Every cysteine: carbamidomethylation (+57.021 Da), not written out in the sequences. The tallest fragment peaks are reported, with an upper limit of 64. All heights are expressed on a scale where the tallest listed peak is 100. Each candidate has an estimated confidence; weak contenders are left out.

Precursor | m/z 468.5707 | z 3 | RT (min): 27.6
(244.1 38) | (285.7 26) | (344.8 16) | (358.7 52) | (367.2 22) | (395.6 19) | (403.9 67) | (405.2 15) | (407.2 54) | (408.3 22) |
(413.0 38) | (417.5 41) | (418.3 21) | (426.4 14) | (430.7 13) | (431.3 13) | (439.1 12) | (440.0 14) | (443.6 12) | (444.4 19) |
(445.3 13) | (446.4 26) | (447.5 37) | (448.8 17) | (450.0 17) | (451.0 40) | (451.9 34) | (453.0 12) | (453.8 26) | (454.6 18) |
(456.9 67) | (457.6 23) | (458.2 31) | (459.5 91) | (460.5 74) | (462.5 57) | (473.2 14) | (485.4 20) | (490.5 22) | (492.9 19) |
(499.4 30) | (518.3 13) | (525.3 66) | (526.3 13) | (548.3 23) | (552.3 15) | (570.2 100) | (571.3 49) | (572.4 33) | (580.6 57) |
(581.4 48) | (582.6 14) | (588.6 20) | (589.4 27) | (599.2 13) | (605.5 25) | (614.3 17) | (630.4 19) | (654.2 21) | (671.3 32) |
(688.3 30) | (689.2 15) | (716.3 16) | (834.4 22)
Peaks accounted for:
570.2 → y4
407.2 → y3
571.3 → y4 M+1
417.5 → b8^2
671.3 → b7
499.4 → b9^2
834.4 → b8
395.6 → y6^2
614.3 → b6
716.3 → y5-17
552.3 → y4-18
431.3 → y7^2
Proposed sequence: VKVSEAGYYTMR
Probability: 99%
Close rivals: n/a
Modifications: none; Precursor mass error: -0.9 ppm; Backbone bonds with an ion: 5 of 11; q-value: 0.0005; Taxon: Mus musculus

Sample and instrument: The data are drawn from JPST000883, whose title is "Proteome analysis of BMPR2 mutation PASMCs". Sample species: Mus musculus. Recorded for this sample: material: pulmonary artery smooth muscle cells; treatment: hypoxia. The proteins had been digested by trypsin. Measurements were performed with Orbitrap Fusion ETD as the instrument. Fragment tolerance: 0.5 m/z.